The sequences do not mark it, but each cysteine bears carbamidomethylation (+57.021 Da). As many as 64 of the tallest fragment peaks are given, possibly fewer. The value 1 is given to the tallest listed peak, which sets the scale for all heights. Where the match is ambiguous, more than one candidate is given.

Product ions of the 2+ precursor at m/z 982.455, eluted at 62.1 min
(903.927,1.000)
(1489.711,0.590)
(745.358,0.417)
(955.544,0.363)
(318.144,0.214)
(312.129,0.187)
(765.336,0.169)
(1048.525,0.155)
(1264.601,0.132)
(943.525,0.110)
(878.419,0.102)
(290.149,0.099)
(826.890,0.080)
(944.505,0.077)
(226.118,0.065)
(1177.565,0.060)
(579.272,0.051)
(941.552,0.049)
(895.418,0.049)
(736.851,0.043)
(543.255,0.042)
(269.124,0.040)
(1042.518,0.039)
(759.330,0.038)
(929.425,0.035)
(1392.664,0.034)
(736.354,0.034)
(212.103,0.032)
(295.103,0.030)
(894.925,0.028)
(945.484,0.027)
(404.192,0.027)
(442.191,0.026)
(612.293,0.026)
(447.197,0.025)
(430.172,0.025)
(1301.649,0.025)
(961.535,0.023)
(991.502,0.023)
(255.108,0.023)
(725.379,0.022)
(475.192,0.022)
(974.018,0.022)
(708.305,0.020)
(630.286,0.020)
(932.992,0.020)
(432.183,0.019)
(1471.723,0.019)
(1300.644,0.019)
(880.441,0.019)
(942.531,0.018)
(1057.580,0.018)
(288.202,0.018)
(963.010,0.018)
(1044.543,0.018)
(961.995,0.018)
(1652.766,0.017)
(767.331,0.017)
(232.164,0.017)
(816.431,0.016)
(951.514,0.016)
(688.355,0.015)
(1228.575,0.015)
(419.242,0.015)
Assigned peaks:
m/z 903.927: y16++
m/z 1489.711: y13
m/z 745.358: y13++
m/z 318.144: internal PGY
m/z 312.129: b3
m/z 765.336: y6
m/z 1048.525: y9
m/z 1264.601: y11
m/z 878.419: y7
m/z 826.890: y14++
m/z 226.118: internal PQ
m/z 1177.565: y10
m/z 579.272: y4
m/z 895.418: y16-NH3++
m/z 736.851: y13-NH3++
m/z 543.255: internal PGYPQ
m/z 1392.664: y12
m/z 736.354: y13-H2O++
m/z 295.103: b3-NH3
m/z 894.925: y16-H2O++
m/z 442.191: internal PQSE
m/z 612.293: internal PQSEGL
m/z 447.197: a4
m/z 991.502: y8
m/z 255.108: b2
m/z 475.192: b4
m/z 630.286: internal PGYPQS
m/z 288.202: y2
m/z 1652.766: y14
m/z 419.242: y3
Leading candidate: [Carbamyl]-NPGYPQSEGLLGECMIR - 99%
Modified residues: carbamylation on the N-terminus; Chemical formula: C82H130N24O28S2; Matched intensity: 73%; Backbone bonds with an ion: 14 of 16; From protein: Endophilin-A2 (SH3GL1, Q99961)

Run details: The sample derives from Homo sapiens. The sample: strain: BT-474; material: cultured breast cancer cells; extract: full proteome, hydrophilic strong anion exchange fractionation; fraction: 11. The protease here was trypsin. How were the ions fragmented? By HCD.